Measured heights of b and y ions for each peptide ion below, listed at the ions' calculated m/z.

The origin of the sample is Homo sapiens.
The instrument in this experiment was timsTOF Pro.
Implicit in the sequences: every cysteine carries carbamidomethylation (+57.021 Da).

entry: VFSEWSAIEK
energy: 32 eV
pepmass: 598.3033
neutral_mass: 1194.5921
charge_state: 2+
MZ: [460.277, 247.144, 276.155, 949.463, 547.309, 389.239, 862.430, 649.298, 733.388, 1096.531]
rel_int: [999, 792, 685, 647, 534, 408, 408, 377, 214, 138]
annotation: ["y4", "b2", "y2", "y8", "y5", "y3", "y7", "b5", "y6", "y9"]

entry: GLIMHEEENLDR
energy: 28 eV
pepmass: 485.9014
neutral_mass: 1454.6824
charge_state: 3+
MZ: [586.754, 521.233, 290.146, 775.358, 643.296, 1041.460, 904.401]
rel_int: [999, 874, 859, 765, 656, 617, 554]
annotation: ["y9++", "y8++", "y2", "y6", "y10++", "y8", "y7"]

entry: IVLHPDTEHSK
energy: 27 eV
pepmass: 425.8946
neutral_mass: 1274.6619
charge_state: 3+
MZ: [581.796, 371.204, 813.374, 500.246, 234.145, 950.433, 407.190, 475.720, 716.321]
rel_int: [999, 992, 979, 734, 648, 562, 556, 509, 509]
annotation: ["y10++", "y3", "y7", "y4", "y2", "y8", "y7++", "y8++", "y6"]

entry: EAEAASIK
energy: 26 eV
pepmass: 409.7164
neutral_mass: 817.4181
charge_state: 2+
MZ: [489.303, 418.266, 201.087, 347.229, 689.383, 618.346]
rel_int: [999, 619, 520, 491, 450, 310]
annotation: ["y5", "y4", "b2", "y3", "y7", "y6"]